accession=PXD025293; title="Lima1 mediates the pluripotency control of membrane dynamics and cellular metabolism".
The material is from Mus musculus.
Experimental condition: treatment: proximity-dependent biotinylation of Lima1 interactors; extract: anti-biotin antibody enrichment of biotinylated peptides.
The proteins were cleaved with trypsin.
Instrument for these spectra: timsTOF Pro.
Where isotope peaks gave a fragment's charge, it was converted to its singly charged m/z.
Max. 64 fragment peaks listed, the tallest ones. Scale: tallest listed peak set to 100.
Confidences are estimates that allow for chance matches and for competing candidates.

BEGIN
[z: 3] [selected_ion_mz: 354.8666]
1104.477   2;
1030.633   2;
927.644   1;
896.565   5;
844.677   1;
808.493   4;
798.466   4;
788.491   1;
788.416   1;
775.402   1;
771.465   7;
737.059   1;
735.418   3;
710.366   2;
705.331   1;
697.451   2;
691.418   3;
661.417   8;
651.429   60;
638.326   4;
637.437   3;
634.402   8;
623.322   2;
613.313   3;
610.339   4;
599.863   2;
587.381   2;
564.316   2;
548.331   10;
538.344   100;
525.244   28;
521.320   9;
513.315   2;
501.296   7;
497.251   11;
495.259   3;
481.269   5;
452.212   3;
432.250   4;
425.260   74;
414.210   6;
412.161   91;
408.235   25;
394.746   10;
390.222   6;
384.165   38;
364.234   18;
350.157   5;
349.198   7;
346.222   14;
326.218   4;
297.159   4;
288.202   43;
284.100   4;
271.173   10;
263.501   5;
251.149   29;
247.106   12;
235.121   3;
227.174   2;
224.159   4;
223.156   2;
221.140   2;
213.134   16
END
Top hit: (pyro)-EYHLLHLR, probability 75%
Fragment assignments: {"y3++": 213.134, "internal-HL-CO": 223.156, "internal-LL": 227.174, "a2": 247.106, "internal-HL": 251.149, "y6+++": 263.501, "y2-NH3": 271.173, "y2": 288.202, "y5++": 326.218, "internal-HLL": 364.234, "a3": 384.165, "y6++": 394.746, "y3-NH3": 408.235, "b3": 412.161, "internal-YHL": 414.210, "y3": 425.260, "a4": 497.251, "y4-NH3": 521.320, "b4": 525.244, "y4": 538.344, "y5-NH3": 634.402, "b5": 638.326, "y5": 651.429, "y6-NH3": 771.465, "y6": 788.491}